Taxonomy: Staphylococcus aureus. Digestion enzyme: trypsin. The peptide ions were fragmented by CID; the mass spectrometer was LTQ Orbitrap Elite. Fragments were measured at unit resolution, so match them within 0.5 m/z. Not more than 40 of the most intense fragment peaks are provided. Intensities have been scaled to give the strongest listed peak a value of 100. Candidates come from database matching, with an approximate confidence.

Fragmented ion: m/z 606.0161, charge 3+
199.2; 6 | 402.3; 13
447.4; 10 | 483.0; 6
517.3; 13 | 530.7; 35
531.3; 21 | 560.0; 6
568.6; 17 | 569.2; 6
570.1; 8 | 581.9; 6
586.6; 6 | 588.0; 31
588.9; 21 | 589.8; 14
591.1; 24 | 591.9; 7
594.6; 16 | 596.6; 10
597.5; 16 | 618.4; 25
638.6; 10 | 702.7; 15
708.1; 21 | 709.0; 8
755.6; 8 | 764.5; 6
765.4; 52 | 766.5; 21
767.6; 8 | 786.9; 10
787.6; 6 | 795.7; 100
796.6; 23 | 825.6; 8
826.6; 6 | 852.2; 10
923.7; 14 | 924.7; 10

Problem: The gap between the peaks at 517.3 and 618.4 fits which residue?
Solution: The interval measures 101.1 and matches threonine (T), residue mass 101.0.

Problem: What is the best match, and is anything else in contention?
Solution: LLGEKITPAKFTDLNR (99%)

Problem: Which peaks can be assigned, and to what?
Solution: {"795.7": "y14 2+", "765.4": "y6", "530.7": "y14 3+", "618.4": "y5", "591.1": "b11-H2O 2+", "708.1": "b13 2+", "766.5": "y6 isotope", "531.3": "y9 2+", "568.6": "y15 3+", "702.7": "y12 2+", "923.7": "b9", "402.3": "y3", "517.3": "y4", "638.6": "y11 2+", "924.7": "b9 isotope", "447.4": "y7 2+", "852.2": "y15 2+", "755.6": "b7 or b14-H2O 2+", "483.0": "y8 2+", "581.9": "y10 2+", "199.2": "a2", "764.5": "b14 2+"}